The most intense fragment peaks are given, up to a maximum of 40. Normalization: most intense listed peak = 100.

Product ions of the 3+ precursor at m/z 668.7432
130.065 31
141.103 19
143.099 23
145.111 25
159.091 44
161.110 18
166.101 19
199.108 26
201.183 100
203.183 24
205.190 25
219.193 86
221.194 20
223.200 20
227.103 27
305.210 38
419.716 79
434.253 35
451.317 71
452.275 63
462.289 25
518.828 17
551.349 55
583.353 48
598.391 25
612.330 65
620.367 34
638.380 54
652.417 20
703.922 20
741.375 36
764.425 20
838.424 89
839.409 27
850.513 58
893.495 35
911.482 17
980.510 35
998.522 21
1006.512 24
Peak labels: y(1) +K[iTRAQ8plex] = 451.32, b(1) +[iTRAQ8plex]-E = 434.25, b(3)++ +GK[iTRAQ8plex] = 462.29, b(4)++ +I = 518.83, b(5)++ +E = 583.35, b(7)++ +IQ = 703.92, tag ion = 305.21
Proposed sequence: [iTRAQ8plex]-EGK[iTRAQ8plex]IEIQFK[iTRAQ8plex] - firm, 99%
Matched intensity: 17%
Bonds covered: 6 of 8
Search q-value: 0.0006
Species: Bos taurus
Precursor neutral mass: 2003.208 Da
Order taken from the database: G2-K3, I6-Q7

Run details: The biological material was derived from Bos taurus. Experimental condition: material: serum; extract: abundant protein depletion (ProteoMiner), tryptic peptides. Proteins were cut into peptides with trypsin. MS/MS on LTQ Orbitrap, fragmentation by HCD.